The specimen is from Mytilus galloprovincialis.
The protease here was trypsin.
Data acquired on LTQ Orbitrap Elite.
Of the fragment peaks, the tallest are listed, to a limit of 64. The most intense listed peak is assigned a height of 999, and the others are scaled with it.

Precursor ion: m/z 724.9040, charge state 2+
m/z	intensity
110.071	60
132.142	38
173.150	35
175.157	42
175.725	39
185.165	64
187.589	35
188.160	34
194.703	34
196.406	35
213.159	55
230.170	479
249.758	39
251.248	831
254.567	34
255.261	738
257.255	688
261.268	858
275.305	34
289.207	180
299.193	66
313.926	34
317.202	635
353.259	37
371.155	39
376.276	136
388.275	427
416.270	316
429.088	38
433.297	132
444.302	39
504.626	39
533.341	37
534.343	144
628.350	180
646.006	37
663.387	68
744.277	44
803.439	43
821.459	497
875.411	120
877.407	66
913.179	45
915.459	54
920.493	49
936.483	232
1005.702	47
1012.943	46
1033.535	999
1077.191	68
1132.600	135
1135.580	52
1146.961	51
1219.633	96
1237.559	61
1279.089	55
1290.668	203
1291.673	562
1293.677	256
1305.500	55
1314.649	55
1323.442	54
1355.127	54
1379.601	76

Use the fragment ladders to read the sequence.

Neutral mass 1447.793 Da (precursor m/z 724.9040, 2+).

Take water plus a proton (19.018) as the start and read the y series from the C-terminus:
y1 376.276: +357.258 = K(+229.16)
y2 433.297: +57.021 = G
y3 534.343: +101.046 = T
y4 663.387: +129.044 = E
y6 821.459: +158.072 = possibly A + S, or G + T
y7 936.483: +115.024 = D
y8 1033.535: +97.052 = P
y9 1132.600: +99.065 = V
Taking the last y ion from MH+ leaves 316.20 = S with the terminal +229.16

b series, read from the N-terminus, starting from a proton (1.007):
b1 317.202: +316.195 = S with the terminal +229.16
b2 416.270: +99.068 = V
b4 628.350: +212.080 = possibly D + P
b(n) 915.459: +287.109 = possibly T + W
From the last b ion up to MH+ less water: 515.33 = an unread stretch

Putting the steps together: (+229.16)-SVPD(158.072 Da)ETGK(+229.16). This is not a full sequence.

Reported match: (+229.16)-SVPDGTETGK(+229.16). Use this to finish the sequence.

158.072 Da is GT, whose residues add up to 158.069.
Its calculated mass is 1447.792 Da, and the precursor gives 1447.793.

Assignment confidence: 99%
Peak assignments: y(8) at 1033.535; b(1) at 317.202; y(6) at 821.459; tag ion at 230.170; a(2) at 388.275; b(2) at 416.270; y(7) at 936.483; b(4) at 628.350; a(1) at 289.207; y(3) at 534.343; y(1) at 376.276; y(9) at 1132.600; y(2) at 433.297; y(4) at 663.387; b(7) at 915.459; y(6)-H2O at 803.439; internal PDGT at 371.155